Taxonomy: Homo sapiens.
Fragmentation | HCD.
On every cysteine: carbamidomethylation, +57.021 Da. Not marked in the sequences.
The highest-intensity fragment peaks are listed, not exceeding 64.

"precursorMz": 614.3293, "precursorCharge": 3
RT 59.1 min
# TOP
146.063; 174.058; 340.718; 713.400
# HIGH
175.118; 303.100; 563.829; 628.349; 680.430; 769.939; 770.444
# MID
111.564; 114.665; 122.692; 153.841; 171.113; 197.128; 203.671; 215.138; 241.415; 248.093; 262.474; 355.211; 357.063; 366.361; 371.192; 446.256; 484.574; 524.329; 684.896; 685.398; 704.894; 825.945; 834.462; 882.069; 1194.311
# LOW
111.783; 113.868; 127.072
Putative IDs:
1. (ac)-MELGLEAIFDHIVRR 99%
Modifications: acetylation on the N-terminus | Formula: C82H133N23O23S | Cleavages seen: 8 of 14 | Measured neutral mass: 1839.966 Da | Order taken from the database: A7-D10, H11-R14
Explained peaks: [(146.063, "a(1)"), (171.113, "int. LG"), (174.058, "b(1)"), (175.118, "y(1)"), (303.100, "b(2)"), (340.718, "y(5)++"), (371.192, "int. GLEA"), (563.829, "y(9)++"), (628.349, "y(10)++"), (680.430, "y(5)"), (684.896, "y(11)++"), (685.398, "y(11)++ 13C"), (713.400, "y(12)++"), (769.939, "y(13)++"), (770.444, "y(13)++ 13C"), (825.945, "y(14)-NH3++"), (834.462, "y(14)++")]